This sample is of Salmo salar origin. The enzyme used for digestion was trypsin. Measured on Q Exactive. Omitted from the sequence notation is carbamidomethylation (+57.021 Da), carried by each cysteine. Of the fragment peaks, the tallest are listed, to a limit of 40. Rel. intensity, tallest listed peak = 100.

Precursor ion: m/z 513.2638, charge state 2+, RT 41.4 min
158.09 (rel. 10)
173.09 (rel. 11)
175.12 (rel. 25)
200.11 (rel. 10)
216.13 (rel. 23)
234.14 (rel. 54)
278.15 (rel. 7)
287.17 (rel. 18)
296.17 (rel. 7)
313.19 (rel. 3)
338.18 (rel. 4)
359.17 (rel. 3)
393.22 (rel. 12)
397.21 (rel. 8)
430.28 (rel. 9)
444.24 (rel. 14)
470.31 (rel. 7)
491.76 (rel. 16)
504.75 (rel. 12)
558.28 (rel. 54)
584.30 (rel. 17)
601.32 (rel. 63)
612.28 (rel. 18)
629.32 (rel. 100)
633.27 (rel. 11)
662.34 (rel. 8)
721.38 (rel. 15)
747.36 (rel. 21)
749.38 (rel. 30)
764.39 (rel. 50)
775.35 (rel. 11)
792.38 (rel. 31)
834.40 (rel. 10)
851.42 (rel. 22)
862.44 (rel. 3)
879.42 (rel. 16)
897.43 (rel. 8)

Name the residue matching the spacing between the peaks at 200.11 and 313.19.
gap=113.08; residue=leucine or isoleucine (L/I); residue mass=113.08

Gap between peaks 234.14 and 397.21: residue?
A gap of 163.07 fits tyrosine (Y), residue mass 163.06.

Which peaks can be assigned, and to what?
b(5) (629.32), a(5) (601.32), y(2) (234.14), b(4) (558.28), a(6) (764.39), b(6) (792.38), y(2)-H2O (216.13), a(7) (851.42), b(7) (879.42), b(3) (444.24), prec-NH3++ (504.75), b(6)-NH3 (775.35), b(1) (200.11), y(3) (397.21), b(2)-NH3 (296.17), LMN internal (359.17), b(2) (313.19)

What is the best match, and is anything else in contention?
1) [Carbamyl]-RLMNAYSK | 0.90

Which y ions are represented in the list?
y2 and y3.

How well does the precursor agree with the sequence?
Compared with the calculated m/z (513.2635), the error amounts to +0.6 ppm.

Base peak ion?
The identity of the m/z 629.32 peak is b(5): the first 5 residues (RLMNA), charge 1+.